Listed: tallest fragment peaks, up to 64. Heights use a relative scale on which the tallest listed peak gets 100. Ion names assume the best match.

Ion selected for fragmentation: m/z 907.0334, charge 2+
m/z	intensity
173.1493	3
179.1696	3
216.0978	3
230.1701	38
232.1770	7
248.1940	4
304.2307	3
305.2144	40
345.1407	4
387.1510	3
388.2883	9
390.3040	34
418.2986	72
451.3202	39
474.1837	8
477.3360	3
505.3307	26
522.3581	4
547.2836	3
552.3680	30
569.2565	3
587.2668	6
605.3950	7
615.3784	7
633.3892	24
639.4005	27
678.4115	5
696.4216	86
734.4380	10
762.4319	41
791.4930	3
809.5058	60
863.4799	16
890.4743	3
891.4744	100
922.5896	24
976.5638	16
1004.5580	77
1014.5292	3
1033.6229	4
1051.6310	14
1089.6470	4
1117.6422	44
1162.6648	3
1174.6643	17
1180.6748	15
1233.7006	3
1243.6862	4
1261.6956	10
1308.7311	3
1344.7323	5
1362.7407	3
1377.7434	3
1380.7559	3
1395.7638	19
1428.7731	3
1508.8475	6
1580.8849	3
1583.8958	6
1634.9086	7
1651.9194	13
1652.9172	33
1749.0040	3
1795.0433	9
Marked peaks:
- int SQ, 216.0978
- intact tag, 305.2144
- int SQE, 345.1407
- int QEE, 387.1510
- a1, 390.3040
- b1, 418.2986
- y1, 451.3202
- int SQEE, 474.1837
- a2, 477.3360
- b2, 505.3307
- y2, 552.3680
- a3, 605.3950
- b3-H2O, 615.3784
- b3, 633.3892
- y3, 639.4005
- y4-H2O, 678.4115
- y4, 696.4216
- a4, 734.4380
- b4, 762.4319
- y5-H2O, 791.4930
- y5, 809.5058
- a5, 863.4799
- b5, 891.4744
- y6, 922.5896
- a6, 976.5638
- b6, 1004.5580
- y7-H2O, 1033.6229
- y7, 1051.6310
- a7, 1089.6470
- b7, 1117.6422
- y8-H2O, 1162.6648
- b8, 1174.6643
- y8, 1180.6748
- a9, 1233.7006
- b9-H2O, 1243.6862
- b9, 1261.6956
- y9, 1308.7311
- b10-H2O, 1344.7323
- b10, 1362.7407
- y10-H2O, 1377.7434
- y10, 1395.7638
Hits:
1) [TMTpro]-LSQEEILGSTK[TMTpro]	0.99
Elemental formula: C67[13C]14H139N15[15N]4O26
Mass error: +1.8 ppm
Matched intensity: 84%
Backbone bonds with an ion: 10 of 10
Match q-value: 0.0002
Neutral mass: 1812.052 Da
Stretches of unproven order: none

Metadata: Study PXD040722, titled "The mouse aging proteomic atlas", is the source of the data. Taxon: Mus musculus. Recorded for this sample: strain: C57BL/6J; genotype: wild type; mixed in run: ages 6, 15, 24 and 30 months. Proteins were cut into peptides with trypsin. These spectra were measured on Orbitrap Fusion Lumos.